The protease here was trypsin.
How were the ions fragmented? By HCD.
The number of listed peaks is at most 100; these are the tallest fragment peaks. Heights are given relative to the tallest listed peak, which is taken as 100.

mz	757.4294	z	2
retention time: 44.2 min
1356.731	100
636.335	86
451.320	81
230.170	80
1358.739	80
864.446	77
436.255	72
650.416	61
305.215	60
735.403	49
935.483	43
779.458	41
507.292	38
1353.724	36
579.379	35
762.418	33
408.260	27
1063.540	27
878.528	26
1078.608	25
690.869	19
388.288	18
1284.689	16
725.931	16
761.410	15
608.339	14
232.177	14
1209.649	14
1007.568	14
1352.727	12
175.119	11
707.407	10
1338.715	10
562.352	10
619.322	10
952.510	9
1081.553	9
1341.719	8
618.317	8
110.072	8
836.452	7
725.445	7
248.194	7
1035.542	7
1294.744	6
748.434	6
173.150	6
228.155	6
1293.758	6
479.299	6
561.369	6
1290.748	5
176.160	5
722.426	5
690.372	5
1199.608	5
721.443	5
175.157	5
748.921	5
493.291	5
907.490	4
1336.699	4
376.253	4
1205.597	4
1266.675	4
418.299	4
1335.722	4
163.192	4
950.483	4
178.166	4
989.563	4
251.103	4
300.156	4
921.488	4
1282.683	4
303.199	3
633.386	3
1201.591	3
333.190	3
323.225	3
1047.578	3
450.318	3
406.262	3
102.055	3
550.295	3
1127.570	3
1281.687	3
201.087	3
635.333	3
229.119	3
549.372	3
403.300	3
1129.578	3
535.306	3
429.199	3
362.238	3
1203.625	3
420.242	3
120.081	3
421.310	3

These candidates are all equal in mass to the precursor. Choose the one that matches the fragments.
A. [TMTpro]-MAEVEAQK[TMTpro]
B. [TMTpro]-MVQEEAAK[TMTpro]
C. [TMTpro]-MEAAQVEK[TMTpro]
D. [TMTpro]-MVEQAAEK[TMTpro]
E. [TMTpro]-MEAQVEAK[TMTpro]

Option A. Totals of matched b and y ions: 14 for A, 5 for B, 6 for C, 5 for D and 6 for E.

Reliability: 99%
Fragment annotation: y1 451.320, y2 579.379, y3 650.416, y4 779.458, y5 878.528, y6 1007.568, y7 1078.608, b1 436.255, b2 507.292, b3 636.335, b4 735.403, b5 864.446, b6 935.483, b7 1063.540, y2-H2O 561.369, y2-NH3 562.352, y3-NH3 633.386, y6-H2O 989.563, a1 408.260, a2 479.299, a3 608.339, a4 707.407, a5 836.452, a6 907.490, a7 1035.542, precursor-NH3++ 748.921, internal-AE 201.087, internal-EV 229.119, internal-AEV 300.156, internal-AEVE 429.199, immonium E 102.055, intact tag 305.215